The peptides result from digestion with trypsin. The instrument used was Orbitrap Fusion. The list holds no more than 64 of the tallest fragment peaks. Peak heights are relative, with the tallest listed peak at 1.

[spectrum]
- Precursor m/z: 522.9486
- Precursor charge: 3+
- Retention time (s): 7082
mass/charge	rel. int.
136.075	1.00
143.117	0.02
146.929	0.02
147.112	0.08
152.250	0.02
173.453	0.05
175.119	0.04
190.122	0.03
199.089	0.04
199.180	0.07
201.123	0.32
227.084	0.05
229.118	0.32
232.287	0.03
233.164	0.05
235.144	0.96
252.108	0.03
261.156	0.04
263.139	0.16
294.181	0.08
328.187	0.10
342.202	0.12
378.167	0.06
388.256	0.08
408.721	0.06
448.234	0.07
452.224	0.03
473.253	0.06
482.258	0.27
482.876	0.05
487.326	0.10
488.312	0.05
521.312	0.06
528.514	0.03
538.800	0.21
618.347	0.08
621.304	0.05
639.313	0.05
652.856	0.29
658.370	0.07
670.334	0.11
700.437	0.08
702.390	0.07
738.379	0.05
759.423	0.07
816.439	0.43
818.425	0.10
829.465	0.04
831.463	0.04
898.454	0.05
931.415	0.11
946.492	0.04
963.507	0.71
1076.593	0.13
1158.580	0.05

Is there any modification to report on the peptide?
No, none.

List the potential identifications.
  YVDLIFGTHNIFK: secure, 99%

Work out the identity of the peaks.
136.075 imm. Y; 147.112 y_1; 201.123 int(DL-CO); 229.118 int(DL); 235.144 a_2; 252.108 int(HN); 261.156 y_4^2+; 263.139 b_2; 294.181 y_2; 328.187 int(VDL); 342.202 int(DLI); 378.167 b_3; 408.721 y_7^2+; 473.253 y_8-H2O^2+; 482.258 y_8^2+; 521.312 y_4; 538.800 y_9^2+; 652.856 y_11^2+; 658.370 y_5; 702.390 y_12^2+; 759.423 y_6; 816.439 y_7; 963.507 y_8; 1076.593 y_9